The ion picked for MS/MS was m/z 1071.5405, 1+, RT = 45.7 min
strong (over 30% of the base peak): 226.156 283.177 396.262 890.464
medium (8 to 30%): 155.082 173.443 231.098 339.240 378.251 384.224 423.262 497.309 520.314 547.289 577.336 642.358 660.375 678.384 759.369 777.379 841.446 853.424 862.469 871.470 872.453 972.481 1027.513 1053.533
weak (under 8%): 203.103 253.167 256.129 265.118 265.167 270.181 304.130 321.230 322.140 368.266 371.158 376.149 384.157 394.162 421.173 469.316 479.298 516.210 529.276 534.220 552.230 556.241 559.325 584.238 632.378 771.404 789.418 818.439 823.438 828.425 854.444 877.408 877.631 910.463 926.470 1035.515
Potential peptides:
#1 TEYTGPKLY, probability 0.99
Elemental formula: C50H74N10O16
Calculated monoisotopic mass: 1070.5284 Da
Precursor error: +4.5 ppm
Share of listed intensity explained: 53%
Backbone bonds with an ion: 7 of 8
From protein: Calmodulin-regulated spectrin-associated protein 2 (CAMSAP2, Q08AD1)
Neutral mass: 1070.533 Da
Order not shown by the fragments: T1-E2
Peak identities:
* 283.177 = internal-GPK
* 890.464 = b8
* 396.262 = internal-GPKL
* 872.453 = b8-H2O
* 520.314 = y4
* 862.469 = a8
* 841.446 = y7
* 577.336 = y5
* 339.240 = internal-PKL
* 678.384 = y6
* 231.098 = b2
* 384.224 = internal-TGPK
* 1053.533 = prec-H2O
* 660.375 = y6-H2O
* 759.369 = b7-H2O
* 777.379 = b7
* 423.262 = y3
* 534.220 = b5-H2O
* 394.162 = b3
* 203.103 = a2
* 322.140 = internal-YTG
* 552.230 = b5
* 304.130 = internal-YTG-H2O
* 823.438 = y7-H2O
* 256.129 = internal-TGP
Likely interfering peptide: AEYGYIRTV, charge 1, m/z 1071.55; its peaks: b4 421.173, b5 584.238, b7 853.424, y7 871.470

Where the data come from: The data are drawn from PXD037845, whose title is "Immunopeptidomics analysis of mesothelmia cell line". The biological material was derived from Homo sapiens. The peptides were measured without protease digestion. The peptides were measured on Orbitrap Fusion.